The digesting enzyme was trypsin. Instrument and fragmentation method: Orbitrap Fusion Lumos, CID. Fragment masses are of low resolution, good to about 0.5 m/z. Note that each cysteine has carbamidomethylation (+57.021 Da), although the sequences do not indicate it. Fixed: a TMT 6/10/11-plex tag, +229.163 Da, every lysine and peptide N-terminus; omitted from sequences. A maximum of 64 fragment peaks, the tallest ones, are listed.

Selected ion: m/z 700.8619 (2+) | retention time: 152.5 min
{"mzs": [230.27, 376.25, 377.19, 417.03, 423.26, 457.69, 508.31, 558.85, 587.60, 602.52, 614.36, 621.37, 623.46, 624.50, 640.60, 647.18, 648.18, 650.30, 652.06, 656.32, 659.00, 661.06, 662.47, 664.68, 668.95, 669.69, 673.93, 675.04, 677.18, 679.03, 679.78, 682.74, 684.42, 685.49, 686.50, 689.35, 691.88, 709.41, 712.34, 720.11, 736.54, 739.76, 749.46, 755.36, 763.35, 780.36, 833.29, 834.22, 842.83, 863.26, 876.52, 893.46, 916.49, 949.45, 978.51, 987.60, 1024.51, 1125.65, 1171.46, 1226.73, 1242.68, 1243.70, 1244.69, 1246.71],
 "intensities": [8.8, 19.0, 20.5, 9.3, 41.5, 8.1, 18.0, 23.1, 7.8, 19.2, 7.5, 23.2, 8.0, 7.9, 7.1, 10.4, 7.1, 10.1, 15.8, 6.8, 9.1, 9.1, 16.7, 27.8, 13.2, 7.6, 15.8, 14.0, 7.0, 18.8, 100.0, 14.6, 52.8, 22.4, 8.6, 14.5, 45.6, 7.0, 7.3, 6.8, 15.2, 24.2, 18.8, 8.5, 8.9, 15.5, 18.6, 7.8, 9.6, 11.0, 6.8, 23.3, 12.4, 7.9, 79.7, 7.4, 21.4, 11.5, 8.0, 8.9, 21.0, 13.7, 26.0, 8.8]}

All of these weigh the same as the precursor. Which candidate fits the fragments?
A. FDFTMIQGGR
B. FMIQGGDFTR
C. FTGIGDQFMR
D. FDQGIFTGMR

Answer: B (FMIQGGDFTR). Looking at matched b and y ions, we get 5 for A, 13 for B, 4 for C and 4 for D.

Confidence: 0.99
Interpreted peaks:
- b1, 377.19
- y3, 423.26
- b2, 508.31
- b3, 621.37
- p-H2O++, 691.88
- b4, 749.46
- y7-NH3, 763.35
- y7, 780.36
- y8-NH3, 876.52
- y8, 893.46
- b7, 978.51
- y9, 1024.51
- b8, 1125.65
- b9, 1226.73